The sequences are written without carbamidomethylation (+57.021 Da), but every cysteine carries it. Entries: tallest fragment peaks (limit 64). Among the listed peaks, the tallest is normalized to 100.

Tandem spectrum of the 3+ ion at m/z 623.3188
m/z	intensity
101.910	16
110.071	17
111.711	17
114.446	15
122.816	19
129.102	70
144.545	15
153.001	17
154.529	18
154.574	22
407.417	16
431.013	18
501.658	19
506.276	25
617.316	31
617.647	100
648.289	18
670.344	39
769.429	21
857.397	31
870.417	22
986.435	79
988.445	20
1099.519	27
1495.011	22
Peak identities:
617.647 precursor-NH3³⁺
986.435 b(8)
129.102 y(1)-H2O
670.344 y(5)
617.316 precursor-H2O³⁺
857.397 b(7)
1099.519 b(9)
506.276 y(8)²⁺
769.429 y(6)
110.071 imm. H
Likeliest peptide: EVDRLEDELVHEKEK (highly likely)
Modified residues: none; Chemical formula: C79H130N22O30; Matched intensity: 61%; Bonds covered: 4 of 14; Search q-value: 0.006; Neutral mass: 1866.935 Da

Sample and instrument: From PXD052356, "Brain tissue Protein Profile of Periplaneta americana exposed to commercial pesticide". In terms of species, the sample is from Periplaneta americana. The sample: material: brain tissue; treatment: commercial pesticide (Laxman Rekha). Cleavage enzyme: trypsin. The fragmentation method was HCD, and the measurements were made on Q Exactive.